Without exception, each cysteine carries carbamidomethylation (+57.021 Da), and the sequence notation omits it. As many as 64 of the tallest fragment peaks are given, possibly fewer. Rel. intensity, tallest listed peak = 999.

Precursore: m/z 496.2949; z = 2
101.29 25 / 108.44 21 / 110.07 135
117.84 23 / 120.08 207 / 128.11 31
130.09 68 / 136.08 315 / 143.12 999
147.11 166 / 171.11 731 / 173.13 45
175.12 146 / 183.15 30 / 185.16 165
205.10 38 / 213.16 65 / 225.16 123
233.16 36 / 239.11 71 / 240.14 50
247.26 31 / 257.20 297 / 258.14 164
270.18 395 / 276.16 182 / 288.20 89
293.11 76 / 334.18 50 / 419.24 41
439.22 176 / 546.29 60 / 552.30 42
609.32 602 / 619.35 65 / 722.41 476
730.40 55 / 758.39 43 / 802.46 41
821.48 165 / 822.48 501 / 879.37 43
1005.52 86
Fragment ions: [(130.09, "y1-NH3"), (136.08, "Imm-Y"), (143.12, "a2"), (147.11, "y1"), (171.11, "b2"), (185.16, "internal IV-CO"), (213.16, "internal IV"), (258.14, "y2-H2O"), (270.18, "b3"), (276.16, "y2"), (293.11, "internal YE"), (334.18, "internal GLY"), (439.22, "y3"), (552.30, "y4"), (609.32, "y5"), (722.41, "y6"), (821.48, "y7")]
Peptide matches:
1. GIVLGLYEK	very strong
Mods: none; Elemental formula: C47H78N10O13; Calculated mass: 990.5750 Da; Error: +0.3 ppm; Matched intensity: 67%; Protein match: Cytosol aminopeptidase (S-Lap3, Q961W5); Residues: 48-56; Organism: Drosophila melanogaster; Precursor neutral mass: 990.575 Da

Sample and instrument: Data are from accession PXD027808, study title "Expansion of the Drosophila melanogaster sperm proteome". Material from Drosophila melanogaster was analysed. Proteomic analysis of sperm isolated from seminal vesicles of Drosophila melanogaster males to expand the sperm proteome. Sperm came from 7-day-old virgin and mated males, about 300 males pooled per replicate, with two biological replicates per condition planned. Recorded for this sample: strain: w1118; material: sperm from seminal vesicles; time: 7 days old; medium: cornmeal medium. Protein digestion was performed with trypsin. Analysis was carried out on Q Exactive.